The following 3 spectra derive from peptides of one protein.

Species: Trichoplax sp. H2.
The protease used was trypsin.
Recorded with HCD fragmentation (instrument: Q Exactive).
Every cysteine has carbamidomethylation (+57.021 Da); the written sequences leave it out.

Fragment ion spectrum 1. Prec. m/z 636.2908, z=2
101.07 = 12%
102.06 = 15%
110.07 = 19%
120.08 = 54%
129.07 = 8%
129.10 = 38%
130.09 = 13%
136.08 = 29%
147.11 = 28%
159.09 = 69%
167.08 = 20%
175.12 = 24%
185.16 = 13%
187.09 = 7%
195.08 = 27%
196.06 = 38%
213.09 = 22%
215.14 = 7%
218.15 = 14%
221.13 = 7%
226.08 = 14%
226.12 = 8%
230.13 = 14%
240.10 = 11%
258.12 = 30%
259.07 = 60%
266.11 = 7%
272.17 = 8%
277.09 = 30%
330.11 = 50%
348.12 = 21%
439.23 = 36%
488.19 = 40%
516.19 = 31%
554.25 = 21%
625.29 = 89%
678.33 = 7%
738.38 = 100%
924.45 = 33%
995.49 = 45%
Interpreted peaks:
  175.12 y1
  439.23 y3
  554.25 y4
  625.29 y5
  738.38 y6
  924.45 y7
  995.49 y8
  277.09 b2
  348.12 b3
  213.09 b2-64
  259.07 b2-18
  330.11 b3-18
  516.19 b4-18
  102.06 a1
  230.13 internal AW-28
  258.12 internal AW
  136.08 imm. Y
  159.09 imm. W
What it could be: {"EM(ox)AWIADTYR": "99%"}

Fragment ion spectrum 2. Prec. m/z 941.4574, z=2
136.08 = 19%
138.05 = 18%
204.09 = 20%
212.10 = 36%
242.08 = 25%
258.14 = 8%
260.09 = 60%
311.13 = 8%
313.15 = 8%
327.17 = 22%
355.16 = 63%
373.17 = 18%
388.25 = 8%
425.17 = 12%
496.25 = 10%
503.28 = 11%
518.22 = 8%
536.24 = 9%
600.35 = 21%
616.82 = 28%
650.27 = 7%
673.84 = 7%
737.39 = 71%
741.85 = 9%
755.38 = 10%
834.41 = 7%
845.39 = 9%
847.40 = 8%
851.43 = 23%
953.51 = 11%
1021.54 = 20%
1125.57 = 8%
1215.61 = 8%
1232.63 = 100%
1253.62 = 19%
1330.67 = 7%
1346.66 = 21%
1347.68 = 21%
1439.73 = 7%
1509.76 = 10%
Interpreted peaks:
  388.25 y3
  503.28 y4
  737.39 y6
  851.43 y7
  1021.54 y9
  1232.63 y11
  616.82 y11^2
  1346.66 y12
  673.84 y12^2
  1509.76 y13
  755.38 y13^2
  260.09 b3
  373.17 b4
  536.24 b5
  650.27 b6
  258.14 y2-17
  834.41 y7-17
  1215.61 y11-17
  242.08 b3-18
  355.16 b4-18
  518.22 b5-18
  212.10 internal NP
  496.25 internal PNGIN
  136.08 imm. Y
What it could be: {"DGSIYNPNGINPHDLQK": "99%"}

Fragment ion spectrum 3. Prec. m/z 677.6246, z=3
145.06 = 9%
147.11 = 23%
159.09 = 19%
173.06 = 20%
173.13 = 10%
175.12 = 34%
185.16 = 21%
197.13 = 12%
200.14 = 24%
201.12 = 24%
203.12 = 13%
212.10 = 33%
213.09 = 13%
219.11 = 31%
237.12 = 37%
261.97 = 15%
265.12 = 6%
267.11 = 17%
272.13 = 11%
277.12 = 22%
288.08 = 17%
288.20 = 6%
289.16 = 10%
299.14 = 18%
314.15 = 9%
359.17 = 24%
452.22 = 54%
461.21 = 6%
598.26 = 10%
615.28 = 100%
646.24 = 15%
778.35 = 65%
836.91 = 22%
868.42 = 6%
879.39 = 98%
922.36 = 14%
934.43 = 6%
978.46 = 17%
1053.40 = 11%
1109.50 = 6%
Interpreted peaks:
  175.12 y1
  289.16 y2
  452.22 y3
  615.28 y4
  778.35 y5
  879.39 y6
  978.46 y7
  1109.50 y8
  173.06 b2
  288.08 b3
  646.24 b6
  922.36 b8
  1053.40 b9
  272.13 y2-17
  598.26 y4-17
  145.06 a2
  173.13 internal VT-28
  201.12 internal VT
  212.10 internal PN
  213.09 internal DP
  237.12 internal TY-28
  265.12 internal TY
  277.12 internal FE
  359.17 internal PNF
What it could be: {"GDDPNFFEMVTYYYNR": "99%"}

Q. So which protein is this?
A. Glutamate dehydrogenase (TRIADDRAFT_36699, B3SB32, Trichoplax adhaerens).

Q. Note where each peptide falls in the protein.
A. GDDPNFFEMVTYYYNR (9-24), EMAWIADTYR (183-192), DGSIYNPNGINPHDLQK (285-301).

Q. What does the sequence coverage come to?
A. 8% coverage, from 43 of 515 residues.